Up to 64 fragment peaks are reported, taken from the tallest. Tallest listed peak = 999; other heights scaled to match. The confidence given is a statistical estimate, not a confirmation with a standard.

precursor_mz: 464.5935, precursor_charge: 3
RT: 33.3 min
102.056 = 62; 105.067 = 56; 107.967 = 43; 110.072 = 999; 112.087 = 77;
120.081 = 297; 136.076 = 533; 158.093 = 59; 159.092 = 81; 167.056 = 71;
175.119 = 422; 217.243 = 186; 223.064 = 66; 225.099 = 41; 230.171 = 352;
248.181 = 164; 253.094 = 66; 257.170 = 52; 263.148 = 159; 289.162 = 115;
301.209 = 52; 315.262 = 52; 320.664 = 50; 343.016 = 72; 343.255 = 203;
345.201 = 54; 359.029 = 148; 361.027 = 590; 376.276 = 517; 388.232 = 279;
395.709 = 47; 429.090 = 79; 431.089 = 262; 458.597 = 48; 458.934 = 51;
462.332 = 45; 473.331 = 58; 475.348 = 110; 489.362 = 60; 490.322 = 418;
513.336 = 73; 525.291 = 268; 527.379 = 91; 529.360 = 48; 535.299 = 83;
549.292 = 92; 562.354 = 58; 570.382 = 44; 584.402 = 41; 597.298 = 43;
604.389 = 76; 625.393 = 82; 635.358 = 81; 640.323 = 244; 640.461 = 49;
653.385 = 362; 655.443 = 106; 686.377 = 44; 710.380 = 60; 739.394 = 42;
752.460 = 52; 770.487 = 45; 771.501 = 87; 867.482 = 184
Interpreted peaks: 175.119 [y1], 289.162 [y2], 388.232 [y3], 525.291 [y4], 263.148 [y4^2+], 640.323 [y5], 320.664 [y5^2+], 739.394 [y6], 343.255 [b1], 490.322 [b2], 653.385 [b3], 752.460 [b4], 867.482 [b5], 158.093 [y1-NH3], 315.262 [a1], 462.332 [a2], 625.393 [a3], 225.099 [internal DH-CO], 253.094 [internal DH], 110.072 [imm(H)], 112.087 [imm(R-NH3)], 120.081 [imm(F)], 136.076 [imm(Y)], 230.171 [whole tag]
Candidates, best first:
1. (tmt)-IFYVDHVNR, probability 0.99
Calculated monoisotopic mass: 1390.7560 Da | Explained intensity: 57% | Cleavages seen: 8 of 8 | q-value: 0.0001 | Protein: HECT-type E3 ubiquitin transferase (Hecw2, D4ADD3) | Species: Rattus norvegicus | Precursor neutral mass: 1390.759 Da | Stretches of unproven order: none

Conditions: Source organism: Rattus norvegicus. Sample details: material: adenohypophysis; multiplexed conditions: negative control and GnRH (gonadorelin) treated. The enzyme used for digestion was trypsin. The peptide ions were fragmented by HCD; the mass spectrometer was Q Exactive HF.